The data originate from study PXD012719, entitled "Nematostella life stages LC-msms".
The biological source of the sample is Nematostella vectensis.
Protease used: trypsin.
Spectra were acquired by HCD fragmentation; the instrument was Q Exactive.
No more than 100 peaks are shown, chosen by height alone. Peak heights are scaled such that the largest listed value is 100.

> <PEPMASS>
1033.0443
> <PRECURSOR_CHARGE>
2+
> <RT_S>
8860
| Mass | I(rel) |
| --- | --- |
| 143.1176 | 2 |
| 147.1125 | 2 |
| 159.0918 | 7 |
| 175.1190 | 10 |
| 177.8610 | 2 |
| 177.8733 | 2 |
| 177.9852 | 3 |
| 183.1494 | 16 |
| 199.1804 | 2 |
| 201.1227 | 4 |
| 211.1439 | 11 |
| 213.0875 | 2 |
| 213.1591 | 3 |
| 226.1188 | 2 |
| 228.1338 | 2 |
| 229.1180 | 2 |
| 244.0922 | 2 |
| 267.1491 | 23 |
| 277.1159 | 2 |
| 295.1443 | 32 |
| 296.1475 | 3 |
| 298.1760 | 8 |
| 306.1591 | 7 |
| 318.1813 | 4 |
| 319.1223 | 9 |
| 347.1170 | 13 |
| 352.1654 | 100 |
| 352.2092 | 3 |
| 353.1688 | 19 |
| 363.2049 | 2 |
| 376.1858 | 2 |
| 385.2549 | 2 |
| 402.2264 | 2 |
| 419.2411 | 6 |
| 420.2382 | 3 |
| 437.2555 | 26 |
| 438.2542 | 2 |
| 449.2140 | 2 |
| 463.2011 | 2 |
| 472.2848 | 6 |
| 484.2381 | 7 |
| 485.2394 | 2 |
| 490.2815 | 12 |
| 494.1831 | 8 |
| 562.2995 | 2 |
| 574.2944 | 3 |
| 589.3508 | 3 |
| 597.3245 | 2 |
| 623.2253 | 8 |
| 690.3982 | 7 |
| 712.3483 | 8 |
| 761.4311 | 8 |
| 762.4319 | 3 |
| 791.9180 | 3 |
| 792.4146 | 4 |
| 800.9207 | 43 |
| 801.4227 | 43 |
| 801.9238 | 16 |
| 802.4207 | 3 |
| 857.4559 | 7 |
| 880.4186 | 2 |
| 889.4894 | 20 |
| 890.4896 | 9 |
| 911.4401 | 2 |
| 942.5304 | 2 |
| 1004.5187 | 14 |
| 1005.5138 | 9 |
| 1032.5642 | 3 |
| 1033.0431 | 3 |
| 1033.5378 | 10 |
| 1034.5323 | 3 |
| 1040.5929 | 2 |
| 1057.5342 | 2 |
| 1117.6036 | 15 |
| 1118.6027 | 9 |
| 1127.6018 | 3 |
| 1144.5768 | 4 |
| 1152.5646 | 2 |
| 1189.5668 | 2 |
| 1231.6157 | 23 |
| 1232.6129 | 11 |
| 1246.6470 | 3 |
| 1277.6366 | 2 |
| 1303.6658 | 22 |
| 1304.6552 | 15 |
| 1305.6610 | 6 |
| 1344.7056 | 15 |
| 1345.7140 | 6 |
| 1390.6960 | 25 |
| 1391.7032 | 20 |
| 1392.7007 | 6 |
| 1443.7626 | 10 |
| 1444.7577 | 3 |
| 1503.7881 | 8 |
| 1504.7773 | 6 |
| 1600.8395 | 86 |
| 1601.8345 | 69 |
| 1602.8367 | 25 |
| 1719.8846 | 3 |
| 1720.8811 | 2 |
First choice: FFGLPLSGELDQATVALMR
Probability correct: 0.99
Modified residues: none | Theoretical neutral mass: 2064.0714 Da | Matched intensity: 74% | Protein match: Peptidase metallopeptidase domain-containing protein (NEMVEDRAFT_v1g88668, A7RPC7) | Position in protein: 7-25 | Organism: Nematostella vectensis | Observed mass: 2064.074 Da | Specificity: one end was not made by the enzyme | Order not shown by the fragments: none
Annotated peaks: 175.1190 y1+; 183.1494 int LP-CO; 201.1227 int LS; 211.1439 int LP; 229.1180 int LD; 244.0922 int DQ; 267.1491 a2+; 295.1443 b2+; 296.1475 b2+ isotope; 298.1760 int PLS; 306.1591 y2+; 318.1813 int FGL; 352.1654 b3+; 353.1688 b3+ isotope; 419.2411 y3+; 484.2381 int PLSGE; 485.2394 int PLSGE isotope; 490.2815 y4+; 562.2995 b5+; 589.3508 y5+; 597.3245 int PLSGEL; 690.3982 y6+; 761.4311 y7+; 762.4319 y7+ isotope; 791.9180 y15-H2O++; 792.4146 y15-NH3++; 800.9207 y15++; 801.4227 y15++ isotope; 801.9238 y15++ 2nd isotope; 802.4207 y15++ 3rd isotope; 857.4559 y16++; 889.4894 y8+; 890.4896 y8+ isotope; 1004.5187 y9+; 1005.5138 y9+ isotope; 1033.0431 p++; 1117.6036 y10+; 1118.6027 y10+ isotope; 1246.6470 y11+; 1303.6658 y12+; 1390.6960 y13+; 1391.7032 y13+ isotope; 1392.7007 y13+ 2nd isotope; 1503.7881 y14+; 1600.8395 y15+; 1601.8345 y15+ isotope; 1602.8367 y15+ 2nd isotope